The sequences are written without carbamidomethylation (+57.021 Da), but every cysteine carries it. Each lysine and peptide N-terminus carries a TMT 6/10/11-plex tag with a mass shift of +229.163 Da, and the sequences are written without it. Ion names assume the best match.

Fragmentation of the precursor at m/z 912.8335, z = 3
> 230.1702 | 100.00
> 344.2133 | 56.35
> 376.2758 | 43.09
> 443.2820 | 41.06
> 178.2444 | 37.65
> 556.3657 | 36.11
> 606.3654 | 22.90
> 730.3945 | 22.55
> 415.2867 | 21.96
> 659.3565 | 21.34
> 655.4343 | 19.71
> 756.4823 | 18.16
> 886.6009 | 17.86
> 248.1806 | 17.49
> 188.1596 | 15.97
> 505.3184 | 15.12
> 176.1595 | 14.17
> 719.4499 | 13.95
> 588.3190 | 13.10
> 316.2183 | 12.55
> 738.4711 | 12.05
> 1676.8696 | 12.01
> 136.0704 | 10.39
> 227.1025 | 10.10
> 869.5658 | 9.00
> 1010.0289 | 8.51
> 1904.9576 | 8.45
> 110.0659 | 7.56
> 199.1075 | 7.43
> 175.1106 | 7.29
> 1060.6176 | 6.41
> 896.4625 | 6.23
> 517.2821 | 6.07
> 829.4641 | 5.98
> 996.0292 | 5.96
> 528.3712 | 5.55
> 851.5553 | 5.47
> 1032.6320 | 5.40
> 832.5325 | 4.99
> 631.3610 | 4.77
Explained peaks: [(376.2758, "y1 +K"), (505.3184, "y2 +E"), (606.3654, "y3 +T"), (719.4499, "y4 +L"), (832.5325, "y5 +L"), (1060.6176, "y7 +NN"), (344.2133, "b1 +N"), (443.2820, "b2 +V"), (556.3657, "b3 +L"), (655.4343, "b4 +V"), (756.4823, "b5 +T"), (869.5658, "b6 +L"), (1032.6320, "b7 +Y"), (1676.8696, "b12"), (1904.9576, "b14 +NN"), (738.4711, "b5-H2O"), (851.5553, "b6-H2O"), (316.2183, "a1"), (415.2867, "a2"), (528.3712, "a3"), (230.1702, "whole tag")]
Possible sequences:
#1 NVLVTLYERDEDNNLLTEK [0.99]
Modified residues: only the fixed ones
Theoretical neutral mass: 2735.4747 Da
Precursor mass error: +1.4 ppm
Explained intensity: 66%
Species: Homo sapiens
Neutral mass: 2735.479 Da
Stretches of unproven order: E8-D12

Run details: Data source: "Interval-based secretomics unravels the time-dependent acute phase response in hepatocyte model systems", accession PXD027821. Biological source: Homo sapiens. The sample: material: secretome (cell culture supernatant). Digestion was done with trypsin. The instrument in this experiment was Q Exactive.